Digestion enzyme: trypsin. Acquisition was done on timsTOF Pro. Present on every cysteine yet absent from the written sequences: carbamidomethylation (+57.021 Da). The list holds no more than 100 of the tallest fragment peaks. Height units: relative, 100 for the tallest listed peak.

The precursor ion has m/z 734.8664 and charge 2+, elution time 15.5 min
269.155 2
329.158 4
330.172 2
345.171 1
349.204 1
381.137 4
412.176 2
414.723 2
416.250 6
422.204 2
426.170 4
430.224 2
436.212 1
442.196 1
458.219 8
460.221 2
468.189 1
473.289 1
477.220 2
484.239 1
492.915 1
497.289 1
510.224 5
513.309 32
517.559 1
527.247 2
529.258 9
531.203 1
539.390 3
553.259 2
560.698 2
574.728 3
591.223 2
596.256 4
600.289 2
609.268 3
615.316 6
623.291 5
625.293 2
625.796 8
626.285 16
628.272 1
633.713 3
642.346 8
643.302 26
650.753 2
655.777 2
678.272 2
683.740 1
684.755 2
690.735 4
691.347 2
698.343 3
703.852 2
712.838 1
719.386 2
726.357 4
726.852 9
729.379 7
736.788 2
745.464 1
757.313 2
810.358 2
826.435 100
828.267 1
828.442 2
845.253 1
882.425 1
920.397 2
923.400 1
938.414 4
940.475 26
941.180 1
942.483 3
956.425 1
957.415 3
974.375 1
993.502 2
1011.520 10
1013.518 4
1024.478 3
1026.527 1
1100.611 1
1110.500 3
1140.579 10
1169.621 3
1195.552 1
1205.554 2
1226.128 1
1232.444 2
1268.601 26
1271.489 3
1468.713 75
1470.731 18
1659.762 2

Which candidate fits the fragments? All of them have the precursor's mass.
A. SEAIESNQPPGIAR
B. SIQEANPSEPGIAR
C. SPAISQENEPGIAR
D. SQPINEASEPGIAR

Choose B, SIQEANPSEPGIAR.

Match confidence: 0.99
Fragment matches:
| m/z | ion |
|---|---|
| 412.176 | internal EANP |
| 416.250 | y4 |
| 430.224 | a4 |
| 458.219 | b4 |
| 513.309 | y5 |
| 529.258 | b5 |
| 625.293 | b6-H2O |
| 625.796 | y12-H2O++ |
| 626.285 | b6-NH3 |
| 642.346 | y6 |
| 643.302 | b6 |
| 691.347 | y13++ |
| 726.357 | parent-NH3++ |
| 729.379 | y7 |
| 810.358 | b8-NH3 |
| 826.435 | y8 |
| 938.414 | b9-H2O |
| 940.475 | y9 |
| 956.425 | b9 |
| 993.502 | y10-H2O |
| 1011.520 | y10 |
| 1110.500 | b11 |
| 1140.579 | y11 |
| 1205.554 | b12-H2O |
| 1268.601 | y12 |